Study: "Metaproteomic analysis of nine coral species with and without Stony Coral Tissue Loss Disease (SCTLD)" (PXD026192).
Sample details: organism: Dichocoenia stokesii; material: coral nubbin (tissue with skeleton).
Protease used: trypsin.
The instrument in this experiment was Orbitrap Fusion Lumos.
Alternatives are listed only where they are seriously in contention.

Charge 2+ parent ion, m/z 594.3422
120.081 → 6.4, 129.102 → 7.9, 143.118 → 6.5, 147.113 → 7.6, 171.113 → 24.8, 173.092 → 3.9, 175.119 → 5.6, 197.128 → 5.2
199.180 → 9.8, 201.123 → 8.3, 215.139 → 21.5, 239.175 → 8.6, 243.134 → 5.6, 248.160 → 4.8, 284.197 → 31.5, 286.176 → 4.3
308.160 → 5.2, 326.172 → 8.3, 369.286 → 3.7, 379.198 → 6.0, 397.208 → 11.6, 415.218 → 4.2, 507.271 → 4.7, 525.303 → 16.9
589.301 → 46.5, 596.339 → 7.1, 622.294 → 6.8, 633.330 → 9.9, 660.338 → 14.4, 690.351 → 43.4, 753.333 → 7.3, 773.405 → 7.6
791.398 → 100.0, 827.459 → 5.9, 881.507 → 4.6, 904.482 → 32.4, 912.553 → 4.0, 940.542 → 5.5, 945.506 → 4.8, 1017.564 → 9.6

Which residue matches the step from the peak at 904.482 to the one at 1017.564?
The distance between the peaks is 113.082, which fits the residue mass of leucine or isoleucine (L/I), 113.084.

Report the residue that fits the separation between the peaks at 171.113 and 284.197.
The step is 113.084; leucine or isoleucine (L/I) has residue mass 113.084 and matches it.

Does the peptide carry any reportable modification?
No modification to report.

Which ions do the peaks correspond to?
ion	m/z
a2	143.118
b2	171.113
y1	175.119
internal-IT-H2O	197.128
internal-IT	215.139
b3	284.197
y7-H2O++	308.160
y7	633.330
y8	690.351
y9	791.398
y10	904.482
y11	1017.564

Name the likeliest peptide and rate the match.
VALITGGSSGIGR [0.99]
Likely also present: EITALAPPTM(ox)K, charge 2, m/z 594.32; its peaks: y1 147.113, b2 243.134, b4 415.218, y5 589.301, y6 660.338, y9 945.506